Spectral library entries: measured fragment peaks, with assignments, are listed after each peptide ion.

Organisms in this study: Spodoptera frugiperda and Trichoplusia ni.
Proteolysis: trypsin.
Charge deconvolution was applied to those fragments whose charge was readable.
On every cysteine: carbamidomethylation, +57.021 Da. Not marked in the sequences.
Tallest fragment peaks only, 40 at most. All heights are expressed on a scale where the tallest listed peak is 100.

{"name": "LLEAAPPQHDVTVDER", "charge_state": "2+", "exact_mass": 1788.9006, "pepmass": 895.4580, "peaks": [[175.1189, 2, "y1"], [199.1802, 6, "a2"], [227.1751, 6, "b2"], [272.1245, 2, "int EAA"], [304.1613, 17, "y2"], [314.1704, 3, "int LEA"], [323.1708, 1, "int PPQ"], [356.2152, 4, "b3"], [385.2066, 3, "int LEAA"], [427.2561, 5, "b4"], [470.3011, 1], [619.3079, 1, "y5"], [718.3721, 4, "y6"], [833.3990, 4, "y7"], [970.4625, 5, "y8"], [989.4679, 11], [1098.5228, 3, "y9"], [1118.5277, 2], [1195.5712, 7, "y10"], [1195.5802, 12], [1274.6307, 1, "y11-H2O"], [1292.6243, 100, "y11"], [1363.6746, 5, "y12"], [1434.7087, 3, "y13"], [1435.6758, 1], [1486.7683, 1, "b14"], [1563.7484, 2, "y14"], [1789.9209, 12, "precursor"]]}
Confidence in the match: 0.99

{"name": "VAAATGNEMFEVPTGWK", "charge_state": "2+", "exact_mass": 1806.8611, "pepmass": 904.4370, "peaks": [[143.0819, 3, "int AA"], [143.8387, 3], [147.4350, 3], [159.0917, 4, "W immonium"], [168.0878, 3], [171.1128, 21, "b2"], [187.7556, 3], [197.1281, 4, "int VP"], [214.1158, 3], [237.8683, 3], [242.1503, 18, "b3"], [343.6988, 4], [390.2134, 5, "y3"], [588.3138, 100, "y5"], [636.2471, 4], [687.3857, 13, "y6"], [735.8636, 4], [767.8643, 4], [816.4252, 13, "y7"], [820.3892, 5], [963.5078, 12], [964.4979, 6], [1025.1549, 5], [1094.5280, 14, "y9"], [1223.5677, 5, "y10"], [1373.6398, 4], [1394.6298, 13, "y12"], [1495.6846, 6, "y13"]]}
Confidence in the match: 0.99

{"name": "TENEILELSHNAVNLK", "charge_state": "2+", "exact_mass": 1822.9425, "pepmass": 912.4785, "peaks": [[129.1028, 11, "y1-H2O"], [147.1132, 17, "y1"], [201.0870, 37], [231.0977, 21, "b2"], [243.1334, 11, "int EI"], [244.0925, 28, "int EN"], [260.1969, 11, "y2"], [262.1396, 17], [314.1711, 54], [345.1410, 20, "b3"], [356.2166, 10, "int EIL"], [357.1759, 16, "int NEI"], [374.2414, 19, "y3"], [446.1866, 10, "a4"], [474.1835, 51, "b4"], [587.2672, 15, "b5"], [658.3912, 13, "y6"], [736.3741, 11], [761.3553, 12], [766.4141, 51], [795.4443, 24, "y7"], [800.4260, 39], [882.4800, 48, "y8"], [978.5099, 14], [995.5638, 42, "y9"], [1091.5905, 15], [1124.6046, 61, "y10"], [1168.5973, 72], [1220.6552, 18, "y11-NH3"], [1237.6904, 100, "y11"], [1267.6173, 10], [1268.5961, 10], [1350.7689, 17, "y12"], [1351.7517, 12], [1396.6622, 41], [1450.7173, 12, "b13"], [1509.7480, 14], [1564.7388, 14], [1805.9362, 14], [1823.9417, 75, "precursor"]]}
Confidence in the match: 0.99

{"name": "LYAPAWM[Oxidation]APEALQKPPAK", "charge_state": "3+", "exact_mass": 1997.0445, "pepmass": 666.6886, "peaks": [[136.0759, 30, "Y immonium"], [141.1023, 7, "int AP-CO"], [159.0919, 9, "W immonium"], [169.0974, 11, "int AP"], [249.1600, 69, "a2"], [277.1551, 63, "b2"], [284.1602, 6], [315.2026, 8, "y3"], [348.1921, 10, "b3"], [355.0710, 10], [355.1761, 10, "int PAW"], [359.0290, 30], [394.2464, 7, "y4-H2O"], [405.1583, 8, "int AWM[Oxidation]"], [412.2560, 75, "y4"], [429.0888, 12], [502.2135, 16, "int PAWM[Oxidation]"], [509.2509, 6], [539.8159, 11, "y10²⁺"], [540.3533, 17, "y5"], [545.2549, 6], [573.2500, 27, "int PAWM[Oxidation]A"], [644.2886, 8], [651.3827, 6, "y6-NH3"], [668.4059, 15, "y6"], [777.4175, 8, "y14²⁺"], [781.4922, 12, "y7"], [793.9351, 8], [852.5278, 11, "y8"], [870.3853, 9], [1078.6281, 73, "y10"], [1149.6616, 37, "y11"], [1232.6945, 10, "y12-CH4SO"], [1296.7006, 8, "y12"], [1296.7103, 7], [1482.7794, 15, "y13"], [1587.8787, 9], [1650.8689, 100, "y15"], [1657.9121, 9, "y16-CH4SO"], [1721.9091, 41, "y16"]]}
Confidence in the match: 0.99

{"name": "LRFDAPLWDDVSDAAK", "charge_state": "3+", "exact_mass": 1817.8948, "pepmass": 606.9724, "peaks": [[127.5116, 3], [130.0654, 6], [131.5636, 3], [143.1177, 4], [147.1124, 6, "y1"], [147.3879, 5], [147.4243, 4], [159.0918, 39, "W immonium"], [166.4383, 3], [183.1489, 4], [219.7631, 3], [221.0836, 4], [229.6075, 4], [239.0969, 4], [289.1871, 6, "y3"], [334.1436, 4], [454.4247, 5], [491.2470, 13, "y5"], [495.2151, 6, "y9-NH3²⁺"], [532.2864, 14, "b4"], [590.3162, 8, "y6"], [601.9266, 5], [603.3264, 51, "b5"], [617.3192, 4], [699.4444, 6], [705.3403, 17, "y7"], [706.3310, 4], [785.4727, 27, "a7"], [813.4628, 69, "b7"], [820.3668, 32, "y8"], [1006.4508, 25, "y9"], [1213.6223, 100]]}
Confidence in the match: 0.99